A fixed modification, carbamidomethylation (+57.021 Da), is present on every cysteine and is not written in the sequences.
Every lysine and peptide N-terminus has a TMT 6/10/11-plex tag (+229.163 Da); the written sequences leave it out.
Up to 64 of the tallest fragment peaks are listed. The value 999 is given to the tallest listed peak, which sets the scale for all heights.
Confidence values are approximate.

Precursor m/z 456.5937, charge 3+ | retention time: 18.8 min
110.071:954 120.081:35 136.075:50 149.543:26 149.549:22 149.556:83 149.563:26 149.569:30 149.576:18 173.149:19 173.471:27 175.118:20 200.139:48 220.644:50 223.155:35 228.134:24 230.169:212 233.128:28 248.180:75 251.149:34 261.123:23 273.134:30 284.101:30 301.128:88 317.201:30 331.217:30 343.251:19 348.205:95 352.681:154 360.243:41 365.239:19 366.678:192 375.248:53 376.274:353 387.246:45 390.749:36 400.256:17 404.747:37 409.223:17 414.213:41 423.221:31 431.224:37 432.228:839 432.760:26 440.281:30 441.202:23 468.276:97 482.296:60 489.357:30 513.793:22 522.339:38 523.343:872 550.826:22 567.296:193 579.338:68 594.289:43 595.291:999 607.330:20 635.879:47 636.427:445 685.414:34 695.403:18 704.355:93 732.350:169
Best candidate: SDYHLFK, probability 99%
PTMs: only the fixed ones
Formula: C59[13C]8H100N12[15N]2O16
Mass error: -4.2 ppm
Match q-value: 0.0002
Observed mass: 1366.759 Da
Residues whose order the peaks leave open: none
Peaks accounted for: 110.071: immonium H, 120.081: immonium F, 136.075: immonium Y, 223.155: int(HL-CO), 230.169: whole tag, 251.149: int(HL), 273.134: int(YH-CO), 301.128: int(YH), 317.201: b1+, 366.678: b4++, 376.274: y1+, 387.246: y4++, 414.213: b2-H2O+, 423.221: b5++, 432.228: b2+, 523.343: y2+, 567.296: a3+, 595.291: b3+, 636.427: y3+, 704.355: a4+, 732.350: b4+

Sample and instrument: The analysed material came from Thermochaetoides thermophila. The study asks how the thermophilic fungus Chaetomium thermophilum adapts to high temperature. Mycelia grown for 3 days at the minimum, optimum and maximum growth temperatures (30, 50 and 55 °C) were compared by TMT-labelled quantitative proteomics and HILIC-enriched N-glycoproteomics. The sample: strain: CGMCC 3.17990; material: mycelium; medium: CCM medium; time: 3 days growth; temperature: 30, 50 and 55 °C mixed in one TMT set; fraction: 9. The enzyme used for digestion was trypsin. The instrument was Q Exactive Plus, and the fragmentation method was HCD.